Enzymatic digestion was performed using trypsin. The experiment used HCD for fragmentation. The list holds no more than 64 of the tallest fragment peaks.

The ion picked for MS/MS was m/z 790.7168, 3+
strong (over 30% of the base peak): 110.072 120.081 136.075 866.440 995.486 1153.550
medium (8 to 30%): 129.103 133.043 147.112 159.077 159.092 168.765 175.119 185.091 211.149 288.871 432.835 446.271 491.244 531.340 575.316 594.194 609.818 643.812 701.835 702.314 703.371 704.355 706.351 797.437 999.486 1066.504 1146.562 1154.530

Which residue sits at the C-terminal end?
That is arginine (R).

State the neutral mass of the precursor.
(m/z − 1.00728) × 3 = 2369.129 Da.

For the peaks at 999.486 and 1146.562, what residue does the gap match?
The residue matching the gap of 147.076 is phenylalanine (F), residue mass 147.068.

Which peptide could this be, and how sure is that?
DPGERFPLSFASAEYQEALSR
P(correct): 0.99

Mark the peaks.
175.119 [y1 +R]; 446.271 [y4 +ALS]; 575.316 [y5 +E]; 703.371 [y6 +Q]; 866.440 [y7 +Y]; 995.486 [y8 +E]; 1066.504 [y9 +A]; 1153.550 [y10 +S]; 702.314 [b6]; 999.486 [b9 +PLS]; 1146.562 [b10 +F]; 491.244 [b9-H2O^2+]; 643.812 [b12-H2O^2+]; 185.091 [a2]; 159.077 [int. AS]; 120.081 [immonium F]; 136.075 [immonium Y]

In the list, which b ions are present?
b6, b9 and b10.